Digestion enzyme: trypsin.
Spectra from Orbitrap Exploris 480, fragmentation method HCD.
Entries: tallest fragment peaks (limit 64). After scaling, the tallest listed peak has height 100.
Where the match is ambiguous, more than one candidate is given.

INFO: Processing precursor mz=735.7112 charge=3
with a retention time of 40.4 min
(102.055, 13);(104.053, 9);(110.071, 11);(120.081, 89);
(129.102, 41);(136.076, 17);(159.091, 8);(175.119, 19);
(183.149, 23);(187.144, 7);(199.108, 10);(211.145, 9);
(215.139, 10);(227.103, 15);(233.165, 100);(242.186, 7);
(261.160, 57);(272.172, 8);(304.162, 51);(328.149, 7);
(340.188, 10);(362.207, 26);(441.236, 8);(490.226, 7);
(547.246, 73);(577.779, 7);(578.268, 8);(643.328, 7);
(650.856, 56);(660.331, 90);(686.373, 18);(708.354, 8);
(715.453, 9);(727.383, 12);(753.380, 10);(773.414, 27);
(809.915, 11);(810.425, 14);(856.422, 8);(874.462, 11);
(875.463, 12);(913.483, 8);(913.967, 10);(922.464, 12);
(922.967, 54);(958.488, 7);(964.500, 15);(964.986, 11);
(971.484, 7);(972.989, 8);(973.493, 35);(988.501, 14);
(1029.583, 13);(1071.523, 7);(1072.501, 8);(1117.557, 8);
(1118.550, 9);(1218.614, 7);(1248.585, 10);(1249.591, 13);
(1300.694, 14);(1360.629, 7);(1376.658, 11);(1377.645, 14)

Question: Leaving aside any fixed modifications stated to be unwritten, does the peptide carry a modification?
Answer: None.

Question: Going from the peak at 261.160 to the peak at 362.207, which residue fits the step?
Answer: gap=101.047; residue=threonine (T); residue mass=101.048

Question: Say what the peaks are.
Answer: 175.119 (y1 +R) | 304.162 (y2 +E) | 490.226 (y4 +AD) | 547.246 (y5 +G) | 660.331 (y6 +L) | 773.414 (y7 +I) | 874.462 (y8 +T) | 988.501 (y9 +N) | 1117.557 (y10 +E) | 1248.585 (y11 +M) | 1376.658 (y12 +Q) | 922.464 (y16²⁺) | 972.989 (y17²⁺ +T) | 261.160 (b2 +FI) | 362.207 (b3 +T) | 971.484 (y9-NH3) | 233.165 (a2) | 187.144 (int. IT-CO) | 199.108 (int. TP) | 215.139 (int. IT) | 227.103 (int. PE) | 242.186 (int. LK) | 328.149 (int. TPE) | 340.188 (int. PEL) | 441.236 (int. ITPE) | 727.383 (int. PELKQM) | 102.055 (imm E) | 104.053 (imm M) | 120.081 (imm F) | 875.463 (y8 M+1) | 1249.591 (y11 M+1)

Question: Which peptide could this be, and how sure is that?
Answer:
* FITPELKQMENTILGADER | confident, 99%

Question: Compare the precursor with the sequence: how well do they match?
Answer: Against the calculated m/z of 735.7122, the error is -1.3 ppm.

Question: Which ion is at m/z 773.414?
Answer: m/z 773.414 is due to y7, that is, the last 7 residues (ILGADER), charge 1+.

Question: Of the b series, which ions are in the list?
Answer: b2 and b3.

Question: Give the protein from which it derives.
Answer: DNA mismatch repair protein MutS (mutS, B2UMX9), residues 486 to 504.